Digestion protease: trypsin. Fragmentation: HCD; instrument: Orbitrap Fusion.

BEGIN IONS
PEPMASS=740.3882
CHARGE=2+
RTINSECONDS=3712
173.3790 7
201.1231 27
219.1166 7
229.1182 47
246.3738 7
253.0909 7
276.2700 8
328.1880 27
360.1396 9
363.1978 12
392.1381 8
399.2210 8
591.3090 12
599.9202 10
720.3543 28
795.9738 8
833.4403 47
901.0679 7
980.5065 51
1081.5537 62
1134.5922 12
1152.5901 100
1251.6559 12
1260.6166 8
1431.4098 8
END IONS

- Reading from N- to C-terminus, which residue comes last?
  Arginine, written R.

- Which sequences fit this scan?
    DLVATFLEEVSTR (99%)

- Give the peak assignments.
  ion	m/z
a2	201.1231
b2	229.1182
b3	328.1880
y3	363.1978
b4	399.2210
y5	591.3090
y6	720.3543
y7	833.4403
y8	980.5065
y9	1081.5537
y10-H2O	1134.5922
y10	1152.5901
y11	1251.6559

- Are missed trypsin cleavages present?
  No, none.

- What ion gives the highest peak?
  You are looking at y10 at m/z 1152.5901, which corresponds to the last 10 residues (ATFLEEVSTR), charge 1+.

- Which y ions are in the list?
  y3, y5, y6, y7, y8, y9, y10 and y11.